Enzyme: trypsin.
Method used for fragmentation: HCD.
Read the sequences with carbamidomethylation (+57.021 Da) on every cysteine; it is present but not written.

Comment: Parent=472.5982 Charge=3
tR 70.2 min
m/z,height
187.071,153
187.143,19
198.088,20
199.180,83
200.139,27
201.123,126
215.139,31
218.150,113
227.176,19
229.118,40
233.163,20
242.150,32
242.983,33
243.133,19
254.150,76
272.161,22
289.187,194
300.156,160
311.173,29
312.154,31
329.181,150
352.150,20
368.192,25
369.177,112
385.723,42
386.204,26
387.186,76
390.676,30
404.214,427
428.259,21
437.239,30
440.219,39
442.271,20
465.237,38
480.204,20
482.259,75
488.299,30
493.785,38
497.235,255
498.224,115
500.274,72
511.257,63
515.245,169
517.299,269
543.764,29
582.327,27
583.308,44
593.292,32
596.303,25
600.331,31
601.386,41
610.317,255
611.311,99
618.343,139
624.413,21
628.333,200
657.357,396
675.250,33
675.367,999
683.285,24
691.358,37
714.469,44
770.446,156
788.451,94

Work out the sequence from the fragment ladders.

The precursor appears at m/z 472.5982 with charge 3+; its neutral mass is 1414.773 Da.

With water plus a proton (19.018) as the starting point, the y ladder from the C-terminus reads:
y2 218.150: +199.132 = possibly A + K
y3 289.187: +71.037 = A
y4 404.214: +115.027 = perhaps D
y5 517.299: +113.085 = L/I
y6 618.343: +101.044 = T
y7 675.367: +57.024 = G
y8 788.451: +113.084 = L/I
Last y -> MH+ (whole peptide): 627.33 = residues not identified by this step

The b series goes from the N-terminus, and its starting value is a proton (1.007):
b? 329.181: +328.174 = residues not identified by this step
b? 386.204: +57.023 = G
b? 515.245: +129.041 = E
b? 628.333: +113.088 = L/I

Putting the steps together: <328.174>GELLGTL<115.027>A<199.132>. This is not a full sequence. Read L as L or I.

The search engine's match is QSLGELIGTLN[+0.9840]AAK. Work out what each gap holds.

QSL accounts for the 328.174 gap (calc. 328.175).
N[+0.9840] accounts for the 115.027 gap (calc. 115.027).
AK accounts for the 199.132 gap (calc. 199.132).
Calculated mass 1414.767 Da; observed 1414.773 Da.

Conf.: very strong, 99%
Labelled peaks: 675.367 y7, 404.214 y4, 657.357 y7-H2O, 517.299 y5, 610.317 b6-H2O, 497.235 b5-H2O, 628.333 b6, 289.187 y3, 515.245 b5, 300.156 internal LGE, 770.446 y8-H2O, 187.071 internal GE, 329.181 b3, 618.343 y6, 201.123 y2-NH3, 498.224 b5-NH3, 218.150 y2, 369.177 b4-NH3, 788.451 y8, 199.180 internal LI-CO, 387.186 y4-NH3, 500.274 y5-NH3, 385.723 y8-H2O++, 229.118 internal LN[+0.9840], 312.154 b3-NH3, 600.331 y6-H2O, 215.139 internal TL, 311.173 b3-H2O, 200.139 y2-H2O, 386.204 b4, 368.192 b4-H2O, 272.161 y3-NH3, 198.088 b2-H2O, 187.143 internal TL-CO, 243.133 internal EL, 227.176 internal LI